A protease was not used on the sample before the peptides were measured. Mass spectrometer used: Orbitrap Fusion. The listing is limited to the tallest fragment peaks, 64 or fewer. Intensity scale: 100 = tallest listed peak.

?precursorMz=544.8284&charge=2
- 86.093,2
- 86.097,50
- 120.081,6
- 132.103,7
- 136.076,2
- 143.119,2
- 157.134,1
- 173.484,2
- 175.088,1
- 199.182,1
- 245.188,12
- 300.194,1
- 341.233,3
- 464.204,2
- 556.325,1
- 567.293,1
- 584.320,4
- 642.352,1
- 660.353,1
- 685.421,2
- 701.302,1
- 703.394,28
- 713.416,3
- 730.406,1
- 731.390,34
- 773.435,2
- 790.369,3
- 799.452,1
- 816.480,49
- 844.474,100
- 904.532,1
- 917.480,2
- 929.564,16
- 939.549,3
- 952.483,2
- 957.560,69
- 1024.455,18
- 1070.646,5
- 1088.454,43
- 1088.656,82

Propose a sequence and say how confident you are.
ALREGGFLLL
Assignment confidence: 99%

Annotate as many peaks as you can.
86.10 is imm(L/I); 120.08 is imm(F); 132.10 is y1; 157.13 is a2; 245.19 is y2; 341.23 is b3; 556.33 is a6; 567.29 is b6-NH3; 584.32 is b6; 703.39 is a7; 731.39 is b7; 816.48 is a8; 844.47 is b8; 904.53 is y8; 929.56 is a9; 939.55 is b9-H2O; 957.56 is b9; 1088.66 is parent

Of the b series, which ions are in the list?
b3, b6, b7, b8 and b9.

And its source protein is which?
Fatty acid synthase (FASN, P49327), residues 1335 to 1344.

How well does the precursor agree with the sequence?
Referenced to the computed m/z of 544.8268, the error is +3.0 ppm.